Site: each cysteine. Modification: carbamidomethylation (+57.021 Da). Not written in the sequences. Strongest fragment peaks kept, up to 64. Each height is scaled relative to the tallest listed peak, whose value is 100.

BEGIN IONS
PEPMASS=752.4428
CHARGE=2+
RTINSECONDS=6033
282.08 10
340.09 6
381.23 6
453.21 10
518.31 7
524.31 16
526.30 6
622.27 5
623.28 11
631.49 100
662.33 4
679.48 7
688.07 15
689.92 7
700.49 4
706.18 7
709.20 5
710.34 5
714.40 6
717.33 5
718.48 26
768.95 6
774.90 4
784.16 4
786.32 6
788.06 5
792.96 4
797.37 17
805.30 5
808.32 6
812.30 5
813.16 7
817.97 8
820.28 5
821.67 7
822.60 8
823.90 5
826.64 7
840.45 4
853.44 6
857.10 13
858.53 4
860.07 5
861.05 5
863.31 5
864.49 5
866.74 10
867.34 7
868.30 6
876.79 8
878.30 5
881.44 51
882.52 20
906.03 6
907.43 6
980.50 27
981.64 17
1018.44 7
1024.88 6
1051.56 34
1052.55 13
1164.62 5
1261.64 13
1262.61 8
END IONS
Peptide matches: {"[Acetyl]-SLPIAVYSLSVKGK": "99%"}
Molecular formula: C70H118N16O20
Calculated monoisotopic mass: 1502.8708 Da
Precursor mass error: +0.1 ppm
Explained intensity: 59%
Backbone bonds with an ion: 8 of 13
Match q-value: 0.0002
From protein: FK506-binding protein 39 kDa (fkbp39, O74191)
Location: 2-15
Residues whose order the peaks leave open: S8-L9, S10-K14
Peak identities: 631.49 = y6+ or y12++ | 881.44 = y8+ | 1051.56 = y10+ | 980.50 = y9+ | 718.48 = y7+ | 882.52 = y8+ M+1 | 981.64 = y9+ M+1 | 524.31 = b5+ | 688.07 = y13++ | 1052.55 = y10+ M+1 | 1261.64 = y12+ | 623.28 = b6+ | 453.21 = b4+ | 1262.61 = y12+ M+1 | 518.31 = y5+ | 526.30 = y10++ | 340.09 = b3+ | 786.32 = b7+ | 864.49 = y8-NH3+ | 1164.62 = y11+

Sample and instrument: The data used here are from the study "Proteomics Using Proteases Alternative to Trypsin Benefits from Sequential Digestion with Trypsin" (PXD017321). Sampled organism(s): Schizosaccharomyces pombe OY26. Acquisition details: instrument LTQ Orbitrap Elite, fragmentation CID. Fragment tolerance: 0.5 m/z.